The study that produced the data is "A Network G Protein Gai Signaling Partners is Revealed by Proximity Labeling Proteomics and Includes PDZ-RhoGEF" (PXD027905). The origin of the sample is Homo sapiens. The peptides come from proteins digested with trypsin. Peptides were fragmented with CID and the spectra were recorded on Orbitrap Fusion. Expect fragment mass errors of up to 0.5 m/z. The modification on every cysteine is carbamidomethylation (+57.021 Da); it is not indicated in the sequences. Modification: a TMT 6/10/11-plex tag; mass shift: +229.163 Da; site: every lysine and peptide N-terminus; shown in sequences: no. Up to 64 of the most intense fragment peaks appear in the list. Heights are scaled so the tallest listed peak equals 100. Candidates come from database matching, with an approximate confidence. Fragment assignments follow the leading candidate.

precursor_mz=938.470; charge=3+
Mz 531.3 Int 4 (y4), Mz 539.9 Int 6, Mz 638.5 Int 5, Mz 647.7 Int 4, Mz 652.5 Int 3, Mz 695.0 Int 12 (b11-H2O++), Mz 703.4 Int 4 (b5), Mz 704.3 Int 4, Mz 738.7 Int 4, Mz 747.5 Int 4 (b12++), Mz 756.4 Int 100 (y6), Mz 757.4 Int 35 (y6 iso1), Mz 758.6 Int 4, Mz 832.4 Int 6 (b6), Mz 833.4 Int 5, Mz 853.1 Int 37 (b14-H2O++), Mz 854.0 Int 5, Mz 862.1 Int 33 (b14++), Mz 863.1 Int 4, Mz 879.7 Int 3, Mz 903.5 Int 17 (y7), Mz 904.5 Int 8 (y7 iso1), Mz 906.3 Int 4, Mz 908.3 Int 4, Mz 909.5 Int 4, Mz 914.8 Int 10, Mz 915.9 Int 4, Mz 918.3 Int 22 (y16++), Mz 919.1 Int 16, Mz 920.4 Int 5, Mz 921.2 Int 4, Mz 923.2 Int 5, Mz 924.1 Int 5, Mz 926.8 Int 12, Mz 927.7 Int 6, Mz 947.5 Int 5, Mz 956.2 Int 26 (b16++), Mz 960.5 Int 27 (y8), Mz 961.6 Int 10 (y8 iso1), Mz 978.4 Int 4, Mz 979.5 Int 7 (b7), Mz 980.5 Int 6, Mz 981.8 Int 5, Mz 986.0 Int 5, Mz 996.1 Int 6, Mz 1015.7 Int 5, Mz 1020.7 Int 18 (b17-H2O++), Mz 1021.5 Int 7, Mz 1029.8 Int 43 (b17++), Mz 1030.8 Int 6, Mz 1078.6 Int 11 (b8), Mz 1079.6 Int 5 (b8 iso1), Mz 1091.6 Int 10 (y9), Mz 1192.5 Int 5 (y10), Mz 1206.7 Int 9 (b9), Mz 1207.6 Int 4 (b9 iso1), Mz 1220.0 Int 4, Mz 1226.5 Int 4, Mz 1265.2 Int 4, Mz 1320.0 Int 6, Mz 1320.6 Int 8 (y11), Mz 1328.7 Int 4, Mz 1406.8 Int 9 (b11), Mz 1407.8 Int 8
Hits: {"N[Deamidated]SSLAEFVQSLSQTMGFPQDQIR": "strong"}
Mods: deamidation on N1
Monoisotopic mass: 2812.3904 Da
Explained intensity: 70%
Backbone bonds with an ion: 13 of 22
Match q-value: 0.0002
Stretches of unproven order: N1-A5, S10-L11, P18-Q19, D20-R23